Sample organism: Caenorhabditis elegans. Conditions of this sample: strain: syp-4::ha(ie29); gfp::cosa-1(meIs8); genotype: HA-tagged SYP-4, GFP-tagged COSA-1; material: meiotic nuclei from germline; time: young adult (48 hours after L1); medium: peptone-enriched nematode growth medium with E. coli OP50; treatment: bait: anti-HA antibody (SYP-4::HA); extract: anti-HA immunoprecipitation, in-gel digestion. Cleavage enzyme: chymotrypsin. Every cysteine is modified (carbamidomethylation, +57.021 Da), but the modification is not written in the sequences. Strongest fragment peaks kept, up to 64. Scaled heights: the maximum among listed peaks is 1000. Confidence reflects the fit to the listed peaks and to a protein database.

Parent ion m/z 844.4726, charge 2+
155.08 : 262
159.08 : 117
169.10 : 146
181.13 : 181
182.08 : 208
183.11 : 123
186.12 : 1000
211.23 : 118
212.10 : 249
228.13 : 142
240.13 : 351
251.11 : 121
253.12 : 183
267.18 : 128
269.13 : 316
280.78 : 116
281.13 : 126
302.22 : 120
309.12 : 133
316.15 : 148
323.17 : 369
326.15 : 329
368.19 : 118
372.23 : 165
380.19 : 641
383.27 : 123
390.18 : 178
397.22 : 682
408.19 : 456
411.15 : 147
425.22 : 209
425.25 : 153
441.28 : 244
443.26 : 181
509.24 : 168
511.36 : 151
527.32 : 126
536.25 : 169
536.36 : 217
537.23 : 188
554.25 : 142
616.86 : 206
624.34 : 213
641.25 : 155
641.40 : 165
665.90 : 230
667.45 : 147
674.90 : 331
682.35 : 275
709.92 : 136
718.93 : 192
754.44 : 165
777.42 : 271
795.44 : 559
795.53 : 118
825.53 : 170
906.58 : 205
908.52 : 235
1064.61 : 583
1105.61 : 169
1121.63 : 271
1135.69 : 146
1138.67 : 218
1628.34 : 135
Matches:
  GPNGVEKILGVGKVSAY (confidence 99%)
PTMs: none
Elemental formula: C76H126N20O23
Precursor error: +0.1 ppm
Matched intensity: 57%
Cleavages seen: 13 of 16
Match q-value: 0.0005
Ion assignments: 155.08: b2; 159.08: SA internal; 182.08: y1; 186.12: GK internal; 212.10: PN internal; 251.11: b3-H2O; 253.12: y2; 269.13: b3; 309.12: b4-NH3; 326.15: b4; 368.19: PNGV internal; 372.23: GKVS internal; 383.27: ILGV internal; 397.22: a5; 408.19: b5-NH3; 425.22: b5; 536.25: b6-H2O; 537.23: b6-NH3; 554.25: b6; 616.86: b13-NH3^2; 624.34: y6; 665.90: b14-H2O^2; 674.90: b14^2; 682.35: b7; 777.42: b8-H2O; 795.44: b8; 908.52: b9; 1064.61: b11; 1121.63: b12